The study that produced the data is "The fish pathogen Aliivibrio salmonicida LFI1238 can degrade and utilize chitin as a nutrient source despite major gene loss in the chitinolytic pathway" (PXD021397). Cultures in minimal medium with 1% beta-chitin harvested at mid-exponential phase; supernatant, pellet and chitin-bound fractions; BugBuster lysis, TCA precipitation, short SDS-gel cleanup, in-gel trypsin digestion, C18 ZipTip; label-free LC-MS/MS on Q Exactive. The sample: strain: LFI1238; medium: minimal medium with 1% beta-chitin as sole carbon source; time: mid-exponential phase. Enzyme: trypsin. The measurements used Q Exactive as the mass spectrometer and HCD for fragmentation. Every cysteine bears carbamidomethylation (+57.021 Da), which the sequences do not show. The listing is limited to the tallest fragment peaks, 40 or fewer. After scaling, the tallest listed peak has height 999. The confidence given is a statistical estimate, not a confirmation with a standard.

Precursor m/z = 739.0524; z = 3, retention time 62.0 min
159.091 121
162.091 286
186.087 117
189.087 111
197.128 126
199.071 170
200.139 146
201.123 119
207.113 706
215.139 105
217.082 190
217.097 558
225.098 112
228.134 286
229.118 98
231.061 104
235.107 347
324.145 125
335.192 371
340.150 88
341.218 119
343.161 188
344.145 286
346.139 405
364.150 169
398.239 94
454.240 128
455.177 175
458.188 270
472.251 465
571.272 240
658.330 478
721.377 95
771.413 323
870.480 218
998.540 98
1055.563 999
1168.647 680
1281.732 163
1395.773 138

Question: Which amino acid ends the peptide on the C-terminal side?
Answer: That is lysine (K).

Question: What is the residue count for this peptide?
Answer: Residue count: 19.

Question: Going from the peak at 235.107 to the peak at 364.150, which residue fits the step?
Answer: For a gap of 129.043, the match is glutamate (E), with residue mass 129.043.

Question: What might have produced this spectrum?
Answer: FSELDDLNIIGQVIWHSTK
Reliability: confident, 99%
Next best: -

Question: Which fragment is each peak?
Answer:
186.09 int(GQ)
189.09 int(ST)
199.07 int(SE-H2O)
200.14 int(LN-CO)
201.12 int(LD-CO)
207.11 a2
217.08 int(SE)
217.10 b2-H2O
225.10 int(HS)
228.13 int(LN)
229.12 int(LD)
231.06 int(DD)
235.11 b2
324.15 int(WH)
335.19 y3
341.22 int(LNI)
343.16 int(DLN)
344.15 int(LDD)
346.14 b3-H2O
364.15 b3
398.24 int(NIIG)
454.24 y4-H2O
458.19 int(DDLN)
472.25 y4
658.33 y5
771.41 y6
870.48 y7
998.54 y8
1055.56 y9
1168.65 y10
1281.73 y11
1395.77 y12

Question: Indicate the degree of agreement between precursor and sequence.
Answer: Calc. m/z 739.0513, error +1.5 ppm.

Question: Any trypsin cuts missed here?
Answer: Zero.

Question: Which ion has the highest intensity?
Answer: At m/z 1055.563: y9, corresponding to the last 9 residues (GQVIWHSTK), charge 1+.

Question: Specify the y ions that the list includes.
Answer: y3, y4, y5, y6, y7, y8, y9, y10, y11 and y12.